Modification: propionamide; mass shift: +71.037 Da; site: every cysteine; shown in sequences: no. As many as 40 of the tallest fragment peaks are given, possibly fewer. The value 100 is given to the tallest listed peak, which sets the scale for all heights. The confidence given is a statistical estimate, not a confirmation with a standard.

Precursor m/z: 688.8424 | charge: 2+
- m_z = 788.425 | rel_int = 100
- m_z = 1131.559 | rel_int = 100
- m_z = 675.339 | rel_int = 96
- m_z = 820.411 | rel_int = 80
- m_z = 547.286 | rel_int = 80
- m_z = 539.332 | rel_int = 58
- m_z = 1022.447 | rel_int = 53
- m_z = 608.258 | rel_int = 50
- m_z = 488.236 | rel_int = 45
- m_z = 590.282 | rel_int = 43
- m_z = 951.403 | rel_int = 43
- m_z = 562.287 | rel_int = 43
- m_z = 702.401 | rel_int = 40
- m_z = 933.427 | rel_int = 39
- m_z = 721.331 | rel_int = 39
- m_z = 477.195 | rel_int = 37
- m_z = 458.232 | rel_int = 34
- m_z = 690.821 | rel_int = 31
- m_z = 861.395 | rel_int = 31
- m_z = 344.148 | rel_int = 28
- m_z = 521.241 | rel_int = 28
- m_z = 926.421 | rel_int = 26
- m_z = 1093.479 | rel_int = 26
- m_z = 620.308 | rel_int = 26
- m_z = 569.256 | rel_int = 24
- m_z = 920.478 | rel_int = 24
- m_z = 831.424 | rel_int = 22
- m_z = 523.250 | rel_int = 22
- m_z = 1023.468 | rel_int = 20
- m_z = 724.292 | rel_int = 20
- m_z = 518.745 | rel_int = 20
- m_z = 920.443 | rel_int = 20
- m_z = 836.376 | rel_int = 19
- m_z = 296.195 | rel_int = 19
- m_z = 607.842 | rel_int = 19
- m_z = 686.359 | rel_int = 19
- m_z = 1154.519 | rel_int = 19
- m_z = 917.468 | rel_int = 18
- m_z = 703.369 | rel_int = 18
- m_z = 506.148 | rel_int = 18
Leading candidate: GILAADESVGS(+27.99)MAK [0.35]
Precursor neutral mass: 1375.670 Da
Assigned peaks:
521.241 → y5
620.308 → y6
836.376 → y8
951.403 → y9
1022.447 → y10
1093.479 → y11

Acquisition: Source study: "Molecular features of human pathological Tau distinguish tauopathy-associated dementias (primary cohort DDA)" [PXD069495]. The sample originates from Homo sapiens. Recorded for this sample: material: cerebral cortex; clinical group: Alzheimer disease; extract: sarkosyl-insoluble fraction. Peptides were generated by digestion with trypsin. The instrument was timsTOF Pro.